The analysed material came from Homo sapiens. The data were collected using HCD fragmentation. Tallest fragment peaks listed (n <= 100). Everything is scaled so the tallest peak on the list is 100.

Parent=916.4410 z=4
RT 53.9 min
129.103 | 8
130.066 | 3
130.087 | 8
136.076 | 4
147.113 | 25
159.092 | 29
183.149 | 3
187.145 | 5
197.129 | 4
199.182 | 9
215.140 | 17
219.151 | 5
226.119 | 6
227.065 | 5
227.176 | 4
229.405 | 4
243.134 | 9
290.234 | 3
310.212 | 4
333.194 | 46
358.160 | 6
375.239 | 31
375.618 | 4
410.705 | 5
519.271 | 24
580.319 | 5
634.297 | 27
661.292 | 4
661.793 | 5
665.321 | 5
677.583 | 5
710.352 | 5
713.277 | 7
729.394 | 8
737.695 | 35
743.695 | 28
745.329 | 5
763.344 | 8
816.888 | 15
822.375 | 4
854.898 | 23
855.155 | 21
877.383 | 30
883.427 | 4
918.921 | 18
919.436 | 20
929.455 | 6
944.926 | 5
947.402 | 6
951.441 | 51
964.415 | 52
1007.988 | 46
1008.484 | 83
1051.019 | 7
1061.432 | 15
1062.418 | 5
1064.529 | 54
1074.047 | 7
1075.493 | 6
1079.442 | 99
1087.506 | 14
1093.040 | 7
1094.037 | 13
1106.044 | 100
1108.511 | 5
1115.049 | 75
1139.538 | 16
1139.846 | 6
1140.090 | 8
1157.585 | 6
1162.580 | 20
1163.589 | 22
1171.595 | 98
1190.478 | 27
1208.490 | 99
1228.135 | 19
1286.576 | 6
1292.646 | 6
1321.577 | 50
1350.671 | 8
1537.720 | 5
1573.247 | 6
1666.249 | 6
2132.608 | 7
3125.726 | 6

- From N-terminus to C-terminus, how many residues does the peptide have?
  30 residues.

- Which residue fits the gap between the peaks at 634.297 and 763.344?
  They sit 129.047 apart, and that matches glutamate (E) (residue mass 129.043).

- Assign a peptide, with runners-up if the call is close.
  {"KFVPQENEDLEM[Oxidation]RPGDIITLLEDSNEDWWK": 0.99}

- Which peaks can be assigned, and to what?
  - 147.113: y1 +K
- 333.194: y2 +W
- 519.271: y3 +W
- 634.297: y4 +D
- 763.344: y5 +E
- 877.383: y6 +N
- 964.415: y7 +S
- 1079.442: y8 +D
- 1208.490: y9 +E
- 1321.577: y10 +L
- 661.292: y10^2
- 1094.037: y18^2
- 375.239: b3 +KFV
- 729.394: b6 +PQE
- 1087.506: b9 +NED
- 665.321: b11^2 +LE
- 816.888: b13^2 +M[Oxidation]R
- 951.441: b16^2 +PGD
- 1007.988: b17^2 +I
- 1064.529: b18^2 +I
- 1115.049: b19^2 +T
- 743.695: b19^3
- 1171.595: b20^2 +L
- 1228.135: b21^2 +L
- 1292.646: b22^2 +E
- 929.455: b24^3 +DS
- 129.103: y1-H2O
- 130.087: y1-NH3
- 745.329: y5-H2O
- 947.402: y7-NH3
- 1061.432: y8-H2O
- 1062.418: y8-NH3
- 1190.478: y9-H2O
- 1106.044: b19-H2O^2
- 1162.580: b20-H2O^2
- 187.145: internal IT-CO
- 197.129: internal VP
- 199.182: internal II-CO
- 215.140: internal IT
- 226.119: internal PQ
- 227.176: internal II
- 243.134: internal LE
- 358.160: internal EDL
- 713.277: internal PQENED
- 159.092: imm W
- 661.793: y10^2 M+1
- 1008.484: b17^2 M+1

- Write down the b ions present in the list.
  b3, b6, b9, b11, b13, b16, b17, b18, b19, b20, b21, b22 and b24.

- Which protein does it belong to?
  SH3 and cysteine-rich domain-containing protein (STAC, Q99469), residues 295 to 324.

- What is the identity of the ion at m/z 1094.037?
  The signal at m/z 1094.037 is annotated y18^2: the last 18 residues (RPGDIITLLEDSNEDWWK), charge 2+.